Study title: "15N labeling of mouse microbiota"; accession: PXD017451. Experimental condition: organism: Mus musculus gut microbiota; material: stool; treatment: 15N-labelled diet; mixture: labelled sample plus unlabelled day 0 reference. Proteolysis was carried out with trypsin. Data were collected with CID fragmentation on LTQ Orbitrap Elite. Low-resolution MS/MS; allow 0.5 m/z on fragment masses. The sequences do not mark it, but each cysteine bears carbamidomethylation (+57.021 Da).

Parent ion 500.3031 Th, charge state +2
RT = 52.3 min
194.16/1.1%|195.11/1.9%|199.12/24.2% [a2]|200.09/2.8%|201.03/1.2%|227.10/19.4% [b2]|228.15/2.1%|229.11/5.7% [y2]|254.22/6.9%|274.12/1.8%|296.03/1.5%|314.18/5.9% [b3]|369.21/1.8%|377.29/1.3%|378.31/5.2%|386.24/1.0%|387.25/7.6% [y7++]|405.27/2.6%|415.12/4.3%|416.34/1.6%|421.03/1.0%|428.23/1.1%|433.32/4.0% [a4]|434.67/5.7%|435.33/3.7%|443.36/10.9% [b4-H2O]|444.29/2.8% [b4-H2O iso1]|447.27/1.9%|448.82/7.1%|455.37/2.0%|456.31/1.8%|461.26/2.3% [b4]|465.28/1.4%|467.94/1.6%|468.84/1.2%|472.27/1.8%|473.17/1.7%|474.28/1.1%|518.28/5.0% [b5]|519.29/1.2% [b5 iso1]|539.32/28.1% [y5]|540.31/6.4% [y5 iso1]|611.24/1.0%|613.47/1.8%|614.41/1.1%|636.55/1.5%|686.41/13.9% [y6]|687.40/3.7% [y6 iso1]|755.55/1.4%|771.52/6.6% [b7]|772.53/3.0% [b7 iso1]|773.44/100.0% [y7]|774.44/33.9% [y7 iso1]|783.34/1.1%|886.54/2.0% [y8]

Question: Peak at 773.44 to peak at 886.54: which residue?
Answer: Spacing 113.10 -> leucine or isoleucine (L/I), residue mass 113.08.

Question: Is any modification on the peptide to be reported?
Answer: No modifications to list.

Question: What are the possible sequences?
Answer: IISFGPRPL, 99%

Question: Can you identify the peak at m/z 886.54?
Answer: Peak m/z 886.54 -> y8: the last 8 residues (ISFGPRPL), charge 1+.